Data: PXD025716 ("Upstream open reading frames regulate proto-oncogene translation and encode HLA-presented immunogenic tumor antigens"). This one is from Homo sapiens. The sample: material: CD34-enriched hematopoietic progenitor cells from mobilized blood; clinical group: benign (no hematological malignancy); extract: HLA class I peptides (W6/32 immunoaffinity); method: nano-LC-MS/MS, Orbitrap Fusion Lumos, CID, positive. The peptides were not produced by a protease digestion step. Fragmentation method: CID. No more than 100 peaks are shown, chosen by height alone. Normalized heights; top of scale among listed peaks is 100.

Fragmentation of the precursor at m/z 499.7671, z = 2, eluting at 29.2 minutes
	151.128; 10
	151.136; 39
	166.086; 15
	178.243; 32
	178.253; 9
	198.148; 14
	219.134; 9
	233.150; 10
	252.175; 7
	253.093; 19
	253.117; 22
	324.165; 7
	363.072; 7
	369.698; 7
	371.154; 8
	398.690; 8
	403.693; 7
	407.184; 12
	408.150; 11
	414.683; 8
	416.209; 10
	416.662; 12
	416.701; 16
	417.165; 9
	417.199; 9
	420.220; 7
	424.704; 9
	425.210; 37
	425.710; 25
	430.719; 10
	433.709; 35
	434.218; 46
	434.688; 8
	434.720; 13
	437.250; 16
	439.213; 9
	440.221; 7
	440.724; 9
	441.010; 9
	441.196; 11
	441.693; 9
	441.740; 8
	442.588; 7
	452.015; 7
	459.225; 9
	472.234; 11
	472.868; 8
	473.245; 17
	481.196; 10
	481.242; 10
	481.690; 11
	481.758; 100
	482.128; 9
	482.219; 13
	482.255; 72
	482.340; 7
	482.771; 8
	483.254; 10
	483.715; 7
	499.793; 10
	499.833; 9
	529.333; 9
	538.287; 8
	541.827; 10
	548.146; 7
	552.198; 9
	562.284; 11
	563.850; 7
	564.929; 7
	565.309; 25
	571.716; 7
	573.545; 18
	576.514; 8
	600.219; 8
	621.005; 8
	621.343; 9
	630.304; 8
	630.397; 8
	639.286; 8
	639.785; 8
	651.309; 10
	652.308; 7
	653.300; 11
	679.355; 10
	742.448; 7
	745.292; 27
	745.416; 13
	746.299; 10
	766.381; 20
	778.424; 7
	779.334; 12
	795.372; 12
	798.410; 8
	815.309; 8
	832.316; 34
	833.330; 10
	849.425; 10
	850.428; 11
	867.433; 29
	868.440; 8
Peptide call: SHVLQNSTL (0.99)
Modified residues: none | Elemental formula: C42H71N13O15 | Monoisotopic mass: 997.5193 Da | Explained intensity: 19% | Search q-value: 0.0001 | From protein: Protein MMS22-like (MMS22L, Q6ZRQ5) | Protein's organism: Homo sapiens | Neutral mass: 997.520 Da
Explained peaks: 233.150 (y2); 324.165 (b3); 416.209 (y4-H2O); 425.210 (b8-H2O 2+); 425.710 (b8-H2O 2+ M+1); 434.218 (y4); 437.250 (b4); 562.284 (y5); 565.309 (b5); 679.355 (b6); 766.381 (b7); 849.425 (b8-H2O); 867.433 (b8); 868.440 (b8 M+1)